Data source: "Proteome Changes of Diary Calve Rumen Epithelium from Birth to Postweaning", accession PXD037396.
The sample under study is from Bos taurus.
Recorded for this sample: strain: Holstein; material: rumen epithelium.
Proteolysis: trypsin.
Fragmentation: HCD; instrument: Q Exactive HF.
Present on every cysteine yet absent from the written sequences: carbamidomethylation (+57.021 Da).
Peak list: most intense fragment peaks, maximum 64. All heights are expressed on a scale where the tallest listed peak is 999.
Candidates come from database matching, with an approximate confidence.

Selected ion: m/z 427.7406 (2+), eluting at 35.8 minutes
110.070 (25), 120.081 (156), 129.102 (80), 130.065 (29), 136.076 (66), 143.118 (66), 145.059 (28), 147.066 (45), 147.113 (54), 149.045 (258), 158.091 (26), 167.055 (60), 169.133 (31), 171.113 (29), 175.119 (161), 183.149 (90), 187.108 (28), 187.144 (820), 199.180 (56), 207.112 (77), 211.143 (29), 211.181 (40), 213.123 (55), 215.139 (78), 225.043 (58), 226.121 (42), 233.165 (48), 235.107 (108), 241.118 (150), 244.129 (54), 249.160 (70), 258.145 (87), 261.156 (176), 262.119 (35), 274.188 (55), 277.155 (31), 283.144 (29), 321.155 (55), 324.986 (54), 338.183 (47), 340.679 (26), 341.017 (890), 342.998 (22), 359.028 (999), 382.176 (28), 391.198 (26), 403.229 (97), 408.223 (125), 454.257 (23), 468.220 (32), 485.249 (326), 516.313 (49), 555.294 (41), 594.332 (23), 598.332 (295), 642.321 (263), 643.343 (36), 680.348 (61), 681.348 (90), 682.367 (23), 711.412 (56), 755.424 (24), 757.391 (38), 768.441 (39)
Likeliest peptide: [-17.0265]-QNLIEVR
Confidence: 90%
Molecular formula: C37H63N11O12
Calculated mass: 853.4658 Da
Mass error: +1.0 ppm
Backbone bonds with an ion: 4 of 6
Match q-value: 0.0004
Precursor neutral mass: 853.467 Da
Residues the ladder does not order: Q1-L3
Peak annotations: 158.091 = y1-NH3; 175.119 = y1; 274.188 = y2; 321.155 = b3-H2O; 403.229 = y3; 516.313 = y4